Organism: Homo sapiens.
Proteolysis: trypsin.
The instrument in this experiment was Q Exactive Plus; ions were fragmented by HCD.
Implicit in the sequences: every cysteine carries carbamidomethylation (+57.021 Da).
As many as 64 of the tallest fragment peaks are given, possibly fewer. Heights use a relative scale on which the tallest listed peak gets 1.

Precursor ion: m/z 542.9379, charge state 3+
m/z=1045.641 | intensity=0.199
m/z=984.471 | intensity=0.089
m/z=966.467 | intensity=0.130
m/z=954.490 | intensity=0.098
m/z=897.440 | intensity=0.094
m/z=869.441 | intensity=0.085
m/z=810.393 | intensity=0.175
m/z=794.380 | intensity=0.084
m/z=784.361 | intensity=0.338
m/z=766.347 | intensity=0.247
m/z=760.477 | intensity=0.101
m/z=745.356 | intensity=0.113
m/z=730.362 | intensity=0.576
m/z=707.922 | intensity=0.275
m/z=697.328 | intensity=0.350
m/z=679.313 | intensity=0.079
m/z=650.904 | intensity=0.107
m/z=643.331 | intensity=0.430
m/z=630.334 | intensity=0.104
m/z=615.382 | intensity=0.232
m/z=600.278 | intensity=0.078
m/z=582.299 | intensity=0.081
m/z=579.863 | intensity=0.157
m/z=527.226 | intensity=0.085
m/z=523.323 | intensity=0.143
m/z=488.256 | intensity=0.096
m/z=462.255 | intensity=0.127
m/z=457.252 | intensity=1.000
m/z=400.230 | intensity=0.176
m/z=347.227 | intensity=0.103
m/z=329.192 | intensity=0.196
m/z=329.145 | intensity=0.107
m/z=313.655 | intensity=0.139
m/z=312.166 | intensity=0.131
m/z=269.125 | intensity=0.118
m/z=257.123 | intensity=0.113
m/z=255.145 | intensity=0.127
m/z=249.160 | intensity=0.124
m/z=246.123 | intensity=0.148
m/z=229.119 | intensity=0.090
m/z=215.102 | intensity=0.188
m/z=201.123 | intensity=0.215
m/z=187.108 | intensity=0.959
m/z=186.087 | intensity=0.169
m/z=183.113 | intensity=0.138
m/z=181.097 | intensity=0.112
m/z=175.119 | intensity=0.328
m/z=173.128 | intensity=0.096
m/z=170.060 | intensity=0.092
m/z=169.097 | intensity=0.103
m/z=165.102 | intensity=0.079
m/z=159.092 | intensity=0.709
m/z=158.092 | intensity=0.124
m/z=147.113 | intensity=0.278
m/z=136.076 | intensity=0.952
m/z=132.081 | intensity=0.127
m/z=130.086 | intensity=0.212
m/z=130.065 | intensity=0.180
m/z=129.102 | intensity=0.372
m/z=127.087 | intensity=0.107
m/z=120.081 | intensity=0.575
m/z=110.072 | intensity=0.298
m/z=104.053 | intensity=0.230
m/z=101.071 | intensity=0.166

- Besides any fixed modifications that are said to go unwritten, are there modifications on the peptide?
  No reportable modification.

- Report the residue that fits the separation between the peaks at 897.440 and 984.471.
  That is a gap of 87.031, so it matches serine (S) (residue mass 87.032).

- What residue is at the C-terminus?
  That is arginine (R).

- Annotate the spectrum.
  m/z 457.252: y5
m/z 159.092: immonium W
m/z 730.362: y7
m/z 643.331: y6
m/z 697.328: b7
m/z 784.361: b8
m/z 175.119: y1
m/z 766.347: b8-H2O
m/z 329.192: y3
m/z 400.230: y4
m/z 186.087: int(GAG)
m/z 313.655: y6-NH3 2+
m/z 312.166: y3-NH3
m/z 966.467: b10-H2O
m/z 255.145: y2-NH3
m/z 158.092: y1-NH3
m/z 269.125: b2-NH3
m/z 897.440: b9
m/z 984.471: b10
m/z 869.441: a9
m/z 582.299: b6
m/z 165.102: y3 2+
m/z 679.313: b7-H2O

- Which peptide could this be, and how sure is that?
  ERPAGADSLSWGAGPR - 99%

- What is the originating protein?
  ATP-binding cassette sub-family B member 6 (ABCB6, Q9NP58), residues 54 to 69.

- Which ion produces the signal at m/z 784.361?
  At m/z 784.361 the ion is b8, which denotes the first 8 residues (ERPAGADS), charge 1+.

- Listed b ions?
  b6, b7, b8, b9 and b10.

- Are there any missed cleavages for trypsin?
  Missed sites: 0.